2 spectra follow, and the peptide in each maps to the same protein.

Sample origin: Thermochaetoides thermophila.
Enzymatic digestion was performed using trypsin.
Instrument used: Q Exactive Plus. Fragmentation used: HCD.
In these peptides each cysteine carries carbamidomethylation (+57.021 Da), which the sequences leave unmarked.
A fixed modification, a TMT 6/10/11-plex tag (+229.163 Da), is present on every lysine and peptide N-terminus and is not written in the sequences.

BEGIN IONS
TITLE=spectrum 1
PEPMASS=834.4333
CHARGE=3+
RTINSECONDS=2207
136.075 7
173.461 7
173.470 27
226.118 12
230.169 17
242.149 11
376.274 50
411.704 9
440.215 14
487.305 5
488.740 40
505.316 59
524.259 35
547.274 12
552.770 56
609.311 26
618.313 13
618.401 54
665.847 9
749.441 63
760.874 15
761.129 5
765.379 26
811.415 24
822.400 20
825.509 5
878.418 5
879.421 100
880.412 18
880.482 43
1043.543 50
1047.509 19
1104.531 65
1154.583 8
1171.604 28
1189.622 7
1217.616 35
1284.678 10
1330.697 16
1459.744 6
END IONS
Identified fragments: 376.274: y1 +K; 505.316: y2 +E; 618.401: y3 +I; 749.441: y4 +M; 880.482: y5 +M; 1043.543: y6 +Y; 1171.604: y7 +Q; 1284.678: y8 +L; 547.274: b3 +MAD; 618.313: b4 +A; 765.379: b5 +F; 822.400: b6 +G; 879.421: b7 +G; 1047.509: b9 +PA; 1104.531: b10 +G; 1217.616: b11 +L; 1330.697: b12 +L; 487.305: y2-H2O; 1154.583: y7-NH3; 1189.622: a11; 226.118: internal GPA; 242.149: internal LQ; 136.075: immonium Y; 230.169: intact tag
Peptide call: MADAFGGPAGLLQYMMIEK
P(correct): 99%

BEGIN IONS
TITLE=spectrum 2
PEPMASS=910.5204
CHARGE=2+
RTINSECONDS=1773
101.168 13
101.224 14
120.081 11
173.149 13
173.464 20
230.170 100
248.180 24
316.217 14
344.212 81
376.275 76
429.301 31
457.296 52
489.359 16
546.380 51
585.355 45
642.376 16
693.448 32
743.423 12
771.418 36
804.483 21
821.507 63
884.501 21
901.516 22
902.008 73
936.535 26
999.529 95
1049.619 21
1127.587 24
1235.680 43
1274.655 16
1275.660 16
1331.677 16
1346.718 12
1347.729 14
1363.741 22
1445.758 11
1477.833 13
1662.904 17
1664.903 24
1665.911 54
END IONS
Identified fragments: 376.275: y1 +K; 489.359: y2 +L; 546.380: y3 +G; 693.448: y4 +F; 821.507: y5 +Q; 936.535: y6 +D; 1049.619: y7 +L; 1235.680: y9 +GE; 1363.741: y10 +Q; 344.212: b1 +N; 457.296: b2 +I; 585.355: b3 +Q; 642.376: b4 +G; 771.418: b5 +E; 884.501: b6 +L; 999.529: b7 +D; 1127.587: b8 +Q; 1274.655: b9 +F; 1331.677: b10 +G; 804.483: y5-NH3; 1346.718: y10-NH3; 316.217: a1; 429.301: a2; 743.423: a5; 901.516: prec-H2O^2; 902.008: prec-NH3^2; 120.081: immonium F; 230.170: intact tag; 1275.660: b9 isotope; 1347.729: y10-NH3 isotope
Peptide call: NIQGELDQFGLK
P(correct): 99%

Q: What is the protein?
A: Band 7 domain-containing protein (CTHT_0019930, G0S372, Chaetomium thermophilum).

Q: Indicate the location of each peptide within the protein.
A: NIQGELDQFGLK (175-186), MADAFGGPAGLLQYMMIEK (468-486).

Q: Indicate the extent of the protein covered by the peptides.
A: The peptides include 31 of the 582 residues of the protein (5%).